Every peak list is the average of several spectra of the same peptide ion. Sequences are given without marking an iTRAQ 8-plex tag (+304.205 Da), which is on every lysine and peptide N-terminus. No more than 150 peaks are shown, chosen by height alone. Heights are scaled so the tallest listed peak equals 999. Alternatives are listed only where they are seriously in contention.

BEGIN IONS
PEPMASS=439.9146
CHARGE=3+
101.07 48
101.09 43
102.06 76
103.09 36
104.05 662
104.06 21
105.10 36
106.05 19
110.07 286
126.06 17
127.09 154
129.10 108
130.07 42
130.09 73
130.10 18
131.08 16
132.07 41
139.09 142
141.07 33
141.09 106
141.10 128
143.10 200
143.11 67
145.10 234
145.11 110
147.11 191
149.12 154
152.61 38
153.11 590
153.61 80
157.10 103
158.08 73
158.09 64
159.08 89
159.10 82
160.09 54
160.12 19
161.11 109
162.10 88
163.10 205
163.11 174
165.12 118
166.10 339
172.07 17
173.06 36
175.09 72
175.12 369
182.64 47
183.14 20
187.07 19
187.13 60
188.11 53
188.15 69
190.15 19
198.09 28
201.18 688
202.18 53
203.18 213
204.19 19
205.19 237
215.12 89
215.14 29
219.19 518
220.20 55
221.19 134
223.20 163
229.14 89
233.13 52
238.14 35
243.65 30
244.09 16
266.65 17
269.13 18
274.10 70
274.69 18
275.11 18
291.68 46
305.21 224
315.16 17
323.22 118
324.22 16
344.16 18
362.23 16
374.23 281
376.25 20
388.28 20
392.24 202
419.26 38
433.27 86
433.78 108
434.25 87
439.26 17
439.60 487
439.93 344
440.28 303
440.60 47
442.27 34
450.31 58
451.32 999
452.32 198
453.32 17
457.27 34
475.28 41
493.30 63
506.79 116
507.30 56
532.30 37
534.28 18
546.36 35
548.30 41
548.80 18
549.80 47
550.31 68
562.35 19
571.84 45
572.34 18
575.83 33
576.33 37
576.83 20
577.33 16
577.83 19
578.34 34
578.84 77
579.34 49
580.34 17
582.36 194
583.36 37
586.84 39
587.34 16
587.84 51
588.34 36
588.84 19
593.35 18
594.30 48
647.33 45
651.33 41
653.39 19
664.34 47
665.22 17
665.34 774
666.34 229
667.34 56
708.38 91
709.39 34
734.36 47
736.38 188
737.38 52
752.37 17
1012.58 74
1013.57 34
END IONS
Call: STGDAMK
Estimated probability: 99%
PTMs: only the fixed ones | Share of listed intensity explained: 28% | Bonds covered: 6 of 6
Fragment ions: y1 at 451.32, y2 at 582.36, y2++ at 291.68, y3 at 653.39, b1 at 392.24, b2 at 493.30, b3 at 550.31, b4 at 665.34, b5 at 736.38, b2-H2O at 475.28, b3-H2O at 532.30, b4-H2O at 647.33, a5 at 708.38, int(GDA) at 244.09, int(TGD) at 274.10, immonium M at 104.05, whole tag at 305.21, int(TGD) iso1 at 275.11, y1 iso1 at 452.32, y1 iso2 at 453.32, y2 iso1 at 583.36, b4 iso1 at 666.34, b4 iso2 at 667.34, a5 iso1 at 709.39, b5 iso1 at 737.38

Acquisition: The sample analysed here came from Escherichia coli. Fragmentation was carried out by HCD.